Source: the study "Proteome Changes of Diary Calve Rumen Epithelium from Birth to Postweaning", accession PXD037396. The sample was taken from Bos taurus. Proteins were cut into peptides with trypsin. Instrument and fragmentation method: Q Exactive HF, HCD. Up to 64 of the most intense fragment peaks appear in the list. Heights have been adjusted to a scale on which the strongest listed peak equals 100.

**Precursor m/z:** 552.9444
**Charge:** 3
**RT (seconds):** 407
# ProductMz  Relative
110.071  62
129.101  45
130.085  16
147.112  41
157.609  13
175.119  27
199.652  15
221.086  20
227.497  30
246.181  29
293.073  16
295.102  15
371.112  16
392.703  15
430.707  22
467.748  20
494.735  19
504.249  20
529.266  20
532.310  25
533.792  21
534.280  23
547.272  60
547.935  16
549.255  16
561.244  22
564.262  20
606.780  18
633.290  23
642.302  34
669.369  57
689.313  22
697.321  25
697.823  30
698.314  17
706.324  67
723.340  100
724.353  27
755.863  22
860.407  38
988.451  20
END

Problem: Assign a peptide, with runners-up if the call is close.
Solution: QERPPDHQHSAQVK
Posterior probability: 0.99

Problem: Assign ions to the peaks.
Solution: 110.071 is imm H; 129.101 is y1-18; 130.085 is y1-17; 147.112 is y1; 246.181 is y2; 430.707 is b7^2+; 467.748 is y8^2+; 494.735 is b8^2+; 532.310 is y5; 547.272 is parent-17^3+; 606.780 is b10^2+; 633.290 is b11-18^2+; 642.302 is b11^2+; 669.369 is y6; 697.321 is b12-18^2+; 697.823 is b12-17^2+; 706.324 is b12^2+; 723.340 is b6; 755.863 is b13^2+; 860.407 is b7; 988.451 is b8

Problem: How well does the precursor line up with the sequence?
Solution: With a calculated m/z of 552.9449, the error comes to -0.9 ppm.

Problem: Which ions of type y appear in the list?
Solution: y1, y2, y5, y6 and y8.

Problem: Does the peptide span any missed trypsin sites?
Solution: Missed sites: 0.